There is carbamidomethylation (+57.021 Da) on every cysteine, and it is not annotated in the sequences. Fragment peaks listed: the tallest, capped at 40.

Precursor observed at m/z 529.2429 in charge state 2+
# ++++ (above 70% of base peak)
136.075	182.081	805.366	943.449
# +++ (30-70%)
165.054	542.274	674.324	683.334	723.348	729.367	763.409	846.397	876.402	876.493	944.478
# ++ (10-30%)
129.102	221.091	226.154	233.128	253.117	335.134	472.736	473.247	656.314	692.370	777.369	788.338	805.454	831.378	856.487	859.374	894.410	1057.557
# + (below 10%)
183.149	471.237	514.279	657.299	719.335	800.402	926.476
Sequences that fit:
- YGNPKNMAY - very high
Precursor error: +1.3 ppm
Bonds covered: 6 of 8
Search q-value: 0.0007
Source protein: Protein FAM168A (FAM168A, Q92567)
Residues: 14-22
Measured neutral mass: 1056.471 Da
Residues the ladder does not order: P4-N6
Annotation:
- 136.075: imm Y
- 182.081: y1
- 221.091: b2
- 226.154: internal PK
- 253.117: y2
- 335.134: b3
- 471.237: internal PKNM
- 542.274: b5-H2O
- 656.314: b6-H2O
- 657.299: b6-NH3
- 674.324: b6
- 723.348: y6
- 777.369: a7
- 788.338: b7-NH3
- 805.366: b7
- 859.374: b8-NH3
- 876.402: b8
- 894.410: y8
Apparently also in the isolation window: IPKHLTDAY (2+, m/z 529.29): y6 719.335, b7 805.454, b8 876.493, y8 944.478

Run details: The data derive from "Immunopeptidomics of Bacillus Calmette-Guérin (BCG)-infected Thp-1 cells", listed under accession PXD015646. Note that the peptides were measured with no protease digestion. Analysis was carried out on Orbitrap Fusion Lumos.